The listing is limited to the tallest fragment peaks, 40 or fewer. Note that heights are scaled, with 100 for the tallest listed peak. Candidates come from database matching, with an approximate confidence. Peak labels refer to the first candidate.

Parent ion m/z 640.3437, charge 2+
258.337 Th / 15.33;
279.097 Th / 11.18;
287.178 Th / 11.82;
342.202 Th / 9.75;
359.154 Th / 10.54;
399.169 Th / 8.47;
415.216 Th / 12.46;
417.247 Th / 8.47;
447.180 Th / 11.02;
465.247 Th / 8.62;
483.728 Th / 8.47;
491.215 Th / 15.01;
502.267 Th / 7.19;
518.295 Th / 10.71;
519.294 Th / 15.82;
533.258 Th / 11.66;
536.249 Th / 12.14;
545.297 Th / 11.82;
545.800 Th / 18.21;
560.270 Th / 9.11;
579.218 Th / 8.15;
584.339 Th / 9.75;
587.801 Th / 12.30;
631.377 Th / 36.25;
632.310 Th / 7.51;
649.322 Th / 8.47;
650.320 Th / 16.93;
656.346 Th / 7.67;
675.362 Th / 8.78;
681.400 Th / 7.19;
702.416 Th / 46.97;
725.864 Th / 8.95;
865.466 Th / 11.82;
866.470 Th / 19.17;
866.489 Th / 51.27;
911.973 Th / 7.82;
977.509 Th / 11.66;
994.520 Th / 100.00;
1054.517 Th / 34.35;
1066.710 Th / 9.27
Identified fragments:
mz,ion
417.247,y3
518.295,y4
631.377,y5
702.416,y6
865.466,y7
994.520,y8
415.216,b4
649.322,b6
977.509,y8-NH3
545.297,y9-H2O^2
545.800,y9-NH3^2
560.270,b5-H2O
Likeliest peptide: TAIEYALTELR, probability 90%
PTMs: none
Chemical formula: C57H94N14O19
Precursor error: -7.1 ppm
Bonds covered: 6 of 10
Species: Flavobacterium johnsoniae
Order not fixed by the main ion series: T1-I3, E9-R11

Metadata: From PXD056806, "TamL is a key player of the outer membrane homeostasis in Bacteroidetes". Biological source: Flavobacterium johnsoniae. Sample conditions: medium: CYE medium. The proteins had been digested by trypsin. The instrument in this experiment was timsTOF Pro.